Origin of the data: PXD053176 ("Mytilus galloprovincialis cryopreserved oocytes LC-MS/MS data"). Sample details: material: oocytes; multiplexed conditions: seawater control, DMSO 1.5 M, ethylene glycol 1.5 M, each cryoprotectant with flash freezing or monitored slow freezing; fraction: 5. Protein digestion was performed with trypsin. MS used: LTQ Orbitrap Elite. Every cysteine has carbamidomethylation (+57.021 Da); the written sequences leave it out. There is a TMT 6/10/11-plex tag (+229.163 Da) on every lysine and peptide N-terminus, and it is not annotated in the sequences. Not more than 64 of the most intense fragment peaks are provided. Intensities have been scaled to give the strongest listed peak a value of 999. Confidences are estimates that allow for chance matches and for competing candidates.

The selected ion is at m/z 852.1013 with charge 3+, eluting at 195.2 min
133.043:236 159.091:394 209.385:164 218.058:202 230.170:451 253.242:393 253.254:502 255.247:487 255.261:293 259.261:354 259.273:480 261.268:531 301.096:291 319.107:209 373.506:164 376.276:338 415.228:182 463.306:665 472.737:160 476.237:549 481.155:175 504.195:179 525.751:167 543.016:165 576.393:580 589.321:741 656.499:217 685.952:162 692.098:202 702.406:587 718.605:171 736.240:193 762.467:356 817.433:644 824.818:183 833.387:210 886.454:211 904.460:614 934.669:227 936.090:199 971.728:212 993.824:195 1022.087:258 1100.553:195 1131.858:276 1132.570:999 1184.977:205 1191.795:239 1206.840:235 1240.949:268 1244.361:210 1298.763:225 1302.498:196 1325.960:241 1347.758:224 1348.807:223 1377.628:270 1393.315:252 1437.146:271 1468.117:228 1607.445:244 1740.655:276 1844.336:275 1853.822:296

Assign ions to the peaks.
376.276 y(1)+ | 463.306 y(2)+ | 576.393 y(3)+ | 762.467 y(4)+ | 476.237 b(2)+ | 589.321 b(3)+ | 702.406 b(4)+ | 817.433 b(5)+ | 904.460 b(6)+ | 1132.570 b(8)+ | 886.454 b(6)-H2O+ | 301.096 int CGT-H2O | 319.107 int CGT | 133.043 immonium C(cam) | 159.091 immonium W | 230.170 tag ion

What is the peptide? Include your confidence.
1. MDIIDSLDCGTEAAAWISK (firm)

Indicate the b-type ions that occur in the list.
b2, b3, b4, b5, b6 and b8.

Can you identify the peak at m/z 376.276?
Peak m/z 376.276 -> y(1)+: the last residue (K), charge 1+.